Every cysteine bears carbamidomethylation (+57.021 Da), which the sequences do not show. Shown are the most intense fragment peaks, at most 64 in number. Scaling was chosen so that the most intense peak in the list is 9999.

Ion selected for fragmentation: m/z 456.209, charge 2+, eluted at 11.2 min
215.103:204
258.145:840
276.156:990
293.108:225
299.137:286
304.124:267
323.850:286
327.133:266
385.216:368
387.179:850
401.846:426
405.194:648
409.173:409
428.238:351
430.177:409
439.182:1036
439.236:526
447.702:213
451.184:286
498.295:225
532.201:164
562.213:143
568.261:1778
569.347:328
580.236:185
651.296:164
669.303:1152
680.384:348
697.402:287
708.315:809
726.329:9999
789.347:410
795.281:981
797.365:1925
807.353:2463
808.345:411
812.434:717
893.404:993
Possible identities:
1. NAGTYEEK | firm
Explained intensity: 59%
Bond coverage: 6 of 7
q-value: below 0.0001
Residues the ladder does not order: E7-K8
Identified fragments:
276.156: y2
405.194: y3
568.261: y4
669.303: y5
726.329: y6
797.365: y7
258.145: y2-H2O
651.296: y5-H2O
708.315: y6-H2O
327.133: b4-NH3
447.702: precursor-NH3^2
451.184: int GTYE

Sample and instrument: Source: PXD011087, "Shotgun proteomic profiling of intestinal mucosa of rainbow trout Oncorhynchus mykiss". This one is from Oncorhynchus mykiss. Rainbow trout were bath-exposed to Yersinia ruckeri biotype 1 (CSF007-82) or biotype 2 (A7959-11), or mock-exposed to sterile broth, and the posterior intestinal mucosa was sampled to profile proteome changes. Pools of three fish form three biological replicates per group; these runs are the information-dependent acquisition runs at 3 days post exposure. Conditions of this sample: material: posterior intestinal mucosa; treatment: mock exposure (sterile tryptic soya broth); time: 3 days post exposure; extract: FASP tryptic digest. Protein digestion was performed with trypsin. The data come from TripleTOF 5600.